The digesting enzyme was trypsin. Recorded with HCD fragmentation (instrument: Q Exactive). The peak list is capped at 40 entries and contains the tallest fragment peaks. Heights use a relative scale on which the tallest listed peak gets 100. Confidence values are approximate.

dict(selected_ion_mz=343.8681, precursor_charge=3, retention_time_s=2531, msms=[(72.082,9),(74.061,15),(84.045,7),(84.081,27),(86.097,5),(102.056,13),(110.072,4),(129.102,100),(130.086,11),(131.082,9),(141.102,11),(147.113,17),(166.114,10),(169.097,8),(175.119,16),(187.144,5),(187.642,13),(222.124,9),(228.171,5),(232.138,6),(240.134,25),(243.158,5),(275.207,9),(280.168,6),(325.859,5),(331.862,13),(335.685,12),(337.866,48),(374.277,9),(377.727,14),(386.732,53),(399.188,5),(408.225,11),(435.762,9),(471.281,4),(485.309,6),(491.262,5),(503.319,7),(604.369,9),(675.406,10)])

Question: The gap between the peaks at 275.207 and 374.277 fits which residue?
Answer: The peaks are 99.070 apart, matching valine (V) with residue mass 99.068.

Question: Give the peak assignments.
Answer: 72.082 imm(V) | 74.061 y1++ | 84.045 imm(E-H2O) | 84.081 imm(K-NH3) | 102.056 a1 | 129.102 y1-H2O | 130.086 y1-NH3 | 147.113 y1 | 169.097 b3-H2O++ | 187.642 y3++ | 228.171 internal VK | 240.134 b2-H2O | 243.158 y4-H2O++ | 275.207 y2 | 337.866 precursor-H2O+++ | 374.277 y3 | 377.727 y7-H2O++ | 386.732 y7++ | 399.188 internal PATE | 408.225 b4-H2O | 485.309 y4-H2O | 503.319 y4 | 604.369 y5 | 675.406 y6

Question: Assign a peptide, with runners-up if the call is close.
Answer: EKPATEVKK (fairly confident)

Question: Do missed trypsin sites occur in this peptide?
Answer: It contains 1, located after K8.

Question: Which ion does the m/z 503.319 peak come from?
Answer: m/z 503.319 represents y4, namely the last 4 residues (EVKK), charge 1+.